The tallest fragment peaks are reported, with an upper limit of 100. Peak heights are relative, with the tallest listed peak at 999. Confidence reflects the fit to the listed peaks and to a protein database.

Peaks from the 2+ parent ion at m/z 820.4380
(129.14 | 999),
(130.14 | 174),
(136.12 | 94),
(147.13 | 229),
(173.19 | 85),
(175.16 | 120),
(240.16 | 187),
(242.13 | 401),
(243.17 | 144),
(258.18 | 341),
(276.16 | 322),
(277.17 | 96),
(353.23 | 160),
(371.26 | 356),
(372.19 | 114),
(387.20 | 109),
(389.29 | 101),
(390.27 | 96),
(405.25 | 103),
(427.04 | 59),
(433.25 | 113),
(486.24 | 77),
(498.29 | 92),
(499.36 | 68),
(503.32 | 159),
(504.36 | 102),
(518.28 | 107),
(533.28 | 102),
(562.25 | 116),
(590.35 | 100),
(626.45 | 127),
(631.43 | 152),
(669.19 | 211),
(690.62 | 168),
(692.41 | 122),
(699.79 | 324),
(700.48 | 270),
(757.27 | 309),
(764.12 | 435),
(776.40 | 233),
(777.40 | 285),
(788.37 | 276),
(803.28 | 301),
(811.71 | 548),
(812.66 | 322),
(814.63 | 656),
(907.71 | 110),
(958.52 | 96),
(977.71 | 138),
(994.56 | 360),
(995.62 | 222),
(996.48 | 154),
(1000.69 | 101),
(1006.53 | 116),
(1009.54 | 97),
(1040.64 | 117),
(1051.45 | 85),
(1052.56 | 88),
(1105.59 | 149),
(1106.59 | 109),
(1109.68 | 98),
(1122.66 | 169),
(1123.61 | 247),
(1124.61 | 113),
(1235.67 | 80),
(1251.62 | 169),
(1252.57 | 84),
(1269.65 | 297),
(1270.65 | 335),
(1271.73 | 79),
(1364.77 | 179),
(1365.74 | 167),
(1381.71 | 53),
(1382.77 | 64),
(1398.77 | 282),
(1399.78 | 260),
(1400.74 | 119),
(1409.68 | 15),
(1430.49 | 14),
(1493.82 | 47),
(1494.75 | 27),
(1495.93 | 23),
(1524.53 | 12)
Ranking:
* LKEFQESFKNIEK - confident, 99%
Mods: none
Formula: C75H118N18O23
Share of listed intensity explained: 51%
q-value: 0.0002
Protein match: Microtubule-actin cross-linking factor 1, isoforms 1/2/3/4 (Macf1, Q9QXZ0)
Location: 4976-4988
Taxon: Mus musculus
Precursor neutral mass: 1638.861 Da
Residues whose order the peaks leave open: S7-F8
Ions assigned: 129.14 = y1-18; 811.71 = precursor-18(2+); 764.12 = y12(2+); 242.13 = b2; 994.56 = y8; 371.26 = b3; 258.18 = y2-18; 699.79 = y11(2+); 276.16 = y2; 1269.65 = y10; 1398.77 = y11; 1399.78 = y11 13C; 147.13 = y1; 995.62 = y8 13C; 1364.77 = b11; 1251.62 = b10; 1122.66 = y9; 1365.74 = b11 13C; 353.23 = b3-18; 503.32 = y4; 631.43 = y5; 1105.59 = y9-17; 626.45 = b10(2+) or y10-18(2+); 433.25 = y7(2+); 1106.59 = y9-17 13C; 518.28 = b4; 389.29 = y3; 1009.54 = b8; 1252.57 = b10 13C; 486.24 = y4-17; 1381.71 = y11-17; 1493.82 = b12; 1494.75 = b12 13C

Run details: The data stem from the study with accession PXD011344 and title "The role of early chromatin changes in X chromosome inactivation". The origin of the sample is Mus musculus. Proteolysis was carried out with trypsin. Spectra were acquired by HCD fragmentation; the instrument was Orbitrap Fusion. Expect fragment mass errors of up to 0.5 m/z.